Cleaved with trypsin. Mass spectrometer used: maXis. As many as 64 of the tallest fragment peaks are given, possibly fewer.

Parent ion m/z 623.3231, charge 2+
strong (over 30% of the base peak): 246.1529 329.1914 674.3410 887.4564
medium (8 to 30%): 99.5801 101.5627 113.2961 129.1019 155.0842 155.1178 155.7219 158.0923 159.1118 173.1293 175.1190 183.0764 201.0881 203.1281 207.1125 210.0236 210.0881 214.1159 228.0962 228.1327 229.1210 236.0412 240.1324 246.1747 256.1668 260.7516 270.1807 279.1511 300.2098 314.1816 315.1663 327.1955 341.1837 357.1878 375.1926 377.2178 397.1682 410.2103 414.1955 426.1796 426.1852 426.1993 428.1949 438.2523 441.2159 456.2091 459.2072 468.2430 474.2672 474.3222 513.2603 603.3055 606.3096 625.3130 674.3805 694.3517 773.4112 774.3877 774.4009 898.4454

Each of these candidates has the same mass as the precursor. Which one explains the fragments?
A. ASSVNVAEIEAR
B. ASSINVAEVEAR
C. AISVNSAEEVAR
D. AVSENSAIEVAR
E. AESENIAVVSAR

B, sequence ASSINVAEVEAR. The counts of b and y ions that match are 3 for A, 8 for B, 5 for C, 3 for D and 3 for E.

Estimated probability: 99%
Peak labels: 674.3410 [y6], 887.4564 [y8], 246.1529 [y2], 474.2672 [y4], 228.0962 [b3-H2O], 158.0923 [y1-NH3], 456.2091 [b5-NH3], 603.3055 [y5], 773.4112 [y7], 315.1663 [internal SIN], 341.1837 [b4-H2O], 175.1190 [y1], 357.1878 [y3-H2O], 414.1955 [internal NVAE], 375.1926 [y3]